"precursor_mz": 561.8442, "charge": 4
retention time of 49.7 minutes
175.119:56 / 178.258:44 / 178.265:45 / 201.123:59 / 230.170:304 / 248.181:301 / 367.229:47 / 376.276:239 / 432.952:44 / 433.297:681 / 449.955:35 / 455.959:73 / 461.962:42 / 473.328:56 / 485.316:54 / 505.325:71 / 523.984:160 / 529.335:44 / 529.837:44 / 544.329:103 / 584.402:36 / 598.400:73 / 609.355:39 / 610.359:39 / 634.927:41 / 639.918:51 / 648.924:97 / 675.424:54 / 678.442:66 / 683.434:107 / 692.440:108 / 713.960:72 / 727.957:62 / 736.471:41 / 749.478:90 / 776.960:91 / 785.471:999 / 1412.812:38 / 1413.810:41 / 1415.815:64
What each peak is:
376.276: y1
433.297: y2
675.424: y4
485.316: b4^2
598.400: b6^2
648.924: b7^2
432.952: b7^3
692.440: b8^2
461.962: b8^3
727.957: b9^2
785.471: b10^2
523.984: b10^3
544.329: y3-H2O
639.918: b7-H2O^2
683.434: b8-H2O^2
776.960: b10-NH3^2
230.170: tag ion
Call: [TMT6plex]-K[TMT6plex]RPELLTSADLEGK[TMT6plex]
Chance of being right: 99%
Other candidates: none found
Formula: C91[13C]12H177N22[15N]3O29
Calculated mass: 2243.3458 Da
Share of listed intensity explained: 69%
Cleavages seen: 8 of 13

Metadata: The sample derives from Cricetulus griseus. Experimental condition: tmt channels: CHO-K1-IgG cells, CHL-YN-IgG cells, lung tissue (triplicates); fraction: 12. Digestion protease: trypsin. Fragmentation was carried out by HCD, with Orbitrap Fusion Lumos as the instrument.